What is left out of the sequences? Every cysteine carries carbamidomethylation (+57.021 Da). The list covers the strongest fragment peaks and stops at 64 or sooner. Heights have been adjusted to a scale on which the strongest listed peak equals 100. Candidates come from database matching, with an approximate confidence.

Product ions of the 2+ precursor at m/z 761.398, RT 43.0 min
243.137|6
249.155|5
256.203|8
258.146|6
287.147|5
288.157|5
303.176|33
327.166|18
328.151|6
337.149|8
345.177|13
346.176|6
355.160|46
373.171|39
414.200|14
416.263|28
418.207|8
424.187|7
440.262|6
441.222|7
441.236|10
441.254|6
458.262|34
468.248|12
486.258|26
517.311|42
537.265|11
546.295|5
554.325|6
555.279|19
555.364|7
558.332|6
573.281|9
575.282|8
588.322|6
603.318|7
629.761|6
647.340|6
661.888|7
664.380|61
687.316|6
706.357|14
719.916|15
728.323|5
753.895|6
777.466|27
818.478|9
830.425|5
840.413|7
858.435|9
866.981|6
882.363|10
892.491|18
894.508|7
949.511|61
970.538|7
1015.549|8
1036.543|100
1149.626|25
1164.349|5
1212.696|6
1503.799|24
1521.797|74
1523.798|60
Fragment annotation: y3 at 303.18, y4 at 416.26, y5 at 517.31, y6 at 664.38, y7 at 777.47, y8 at 892.49, y9 at 949.51, y10 at 1036.54, y11 at 1149.63, y13 2+ at 647.34, b4 at 373.17, b5 at 486.26, b6 at 573.28, b9 at 858.44, b4-H2O at 355.16, b5-H2O at 468.25, b6-H2O at 555.28, b9-H2O at 840.41, a3 at 258.15, a4 at 345.18, a5 at 458.26, a9 at 830.43, prec at 1521.80, SLS internal at 288.16
Candidate sequences:
* LDGSLSGDLFTLAGR 99%
Formula: C66H108N18O23; Bond coverage: 10 of 14; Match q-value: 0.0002; Protein's organism: Caulobacter vibrioides; Measured neutral mass: 1520.781 Da; Specificity: one end was not made by the enzyme

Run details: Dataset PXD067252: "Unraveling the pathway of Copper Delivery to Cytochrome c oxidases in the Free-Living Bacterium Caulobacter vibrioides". The analysed material came from Caulobacter vibrioides NA1000. Recorded for this sample: strain: NA1000; material: whole cells. The proteins underwent trypsin digestion. The spectra were recorded on timsTOF Pro.